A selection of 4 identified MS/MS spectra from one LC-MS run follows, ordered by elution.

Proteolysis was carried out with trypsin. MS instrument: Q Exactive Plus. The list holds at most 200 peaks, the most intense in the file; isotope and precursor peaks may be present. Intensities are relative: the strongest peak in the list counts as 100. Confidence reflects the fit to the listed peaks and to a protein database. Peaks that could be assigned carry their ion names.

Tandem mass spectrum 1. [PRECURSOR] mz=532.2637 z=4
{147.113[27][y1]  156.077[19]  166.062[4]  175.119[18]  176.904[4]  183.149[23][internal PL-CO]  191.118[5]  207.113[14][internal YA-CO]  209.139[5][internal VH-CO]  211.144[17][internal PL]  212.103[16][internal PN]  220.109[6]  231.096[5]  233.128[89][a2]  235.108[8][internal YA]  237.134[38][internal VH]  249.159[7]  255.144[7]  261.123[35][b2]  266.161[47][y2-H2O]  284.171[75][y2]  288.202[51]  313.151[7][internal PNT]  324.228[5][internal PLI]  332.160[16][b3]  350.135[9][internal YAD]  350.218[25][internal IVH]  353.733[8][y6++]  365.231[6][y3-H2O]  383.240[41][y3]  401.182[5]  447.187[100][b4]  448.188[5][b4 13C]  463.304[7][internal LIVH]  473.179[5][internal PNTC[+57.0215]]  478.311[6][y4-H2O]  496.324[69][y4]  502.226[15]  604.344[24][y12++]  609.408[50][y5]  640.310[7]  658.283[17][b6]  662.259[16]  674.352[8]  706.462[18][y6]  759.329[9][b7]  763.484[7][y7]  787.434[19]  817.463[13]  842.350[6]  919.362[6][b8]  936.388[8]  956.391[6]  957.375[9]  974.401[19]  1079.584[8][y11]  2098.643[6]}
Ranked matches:
1) PYADPNTC[+57.0215]KGDSGGPLIVHK (prob. 99%)

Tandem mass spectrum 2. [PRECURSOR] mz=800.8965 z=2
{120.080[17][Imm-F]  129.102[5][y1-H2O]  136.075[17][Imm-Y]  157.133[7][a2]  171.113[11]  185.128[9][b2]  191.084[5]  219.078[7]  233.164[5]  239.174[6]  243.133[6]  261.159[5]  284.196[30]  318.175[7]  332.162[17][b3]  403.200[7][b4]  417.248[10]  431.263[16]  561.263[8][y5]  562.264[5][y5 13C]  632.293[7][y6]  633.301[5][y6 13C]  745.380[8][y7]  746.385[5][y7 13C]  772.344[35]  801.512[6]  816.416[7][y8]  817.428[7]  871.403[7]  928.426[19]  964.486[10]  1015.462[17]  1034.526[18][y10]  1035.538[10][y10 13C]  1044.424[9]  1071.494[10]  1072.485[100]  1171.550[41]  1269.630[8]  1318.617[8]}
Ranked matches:
1) ALM[+15.9949]AYAFALAGNQDK as its M+1 isotope (prob. 99%)

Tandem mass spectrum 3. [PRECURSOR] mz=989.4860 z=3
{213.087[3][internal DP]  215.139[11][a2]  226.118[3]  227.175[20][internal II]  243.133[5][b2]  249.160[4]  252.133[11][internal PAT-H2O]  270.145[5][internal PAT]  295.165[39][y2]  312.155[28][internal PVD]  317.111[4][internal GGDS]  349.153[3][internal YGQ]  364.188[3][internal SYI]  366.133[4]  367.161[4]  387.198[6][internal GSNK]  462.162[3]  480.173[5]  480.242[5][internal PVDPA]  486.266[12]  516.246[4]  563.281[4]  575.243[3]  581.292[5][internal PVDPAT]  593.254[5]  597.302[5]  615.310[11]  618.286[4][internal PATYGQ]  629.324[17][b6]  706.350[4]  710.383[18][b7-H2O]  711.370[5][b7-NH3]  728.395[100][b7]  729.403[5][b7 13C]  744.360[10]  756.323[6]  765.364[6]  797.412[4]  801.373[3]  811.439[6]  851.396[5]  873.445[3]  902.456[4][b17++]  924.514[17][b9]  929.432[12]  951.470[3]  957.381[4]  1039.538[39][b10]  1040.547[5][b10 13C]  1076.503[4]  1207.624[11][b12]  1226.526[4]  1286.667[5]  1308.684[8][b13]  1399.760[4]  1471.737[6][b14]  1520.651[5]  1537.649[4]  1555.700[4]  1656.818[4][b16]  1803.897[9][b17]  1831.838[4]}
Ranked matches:
1) IEGSNKVPVDPATYGQFYGGDSYIILY (prob. 90%)

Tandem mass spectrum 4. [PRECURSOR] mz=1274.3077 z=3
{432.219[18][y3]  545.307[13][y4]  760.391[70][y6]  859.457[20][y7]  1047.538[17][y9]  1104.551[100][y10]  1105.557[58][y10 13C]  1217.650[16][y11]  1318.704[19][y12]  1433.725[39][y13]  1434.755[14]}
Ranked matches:
1) VSQFESSSLGQQLNLNLLENWDTLGSTVSQLQER (prob. 90%)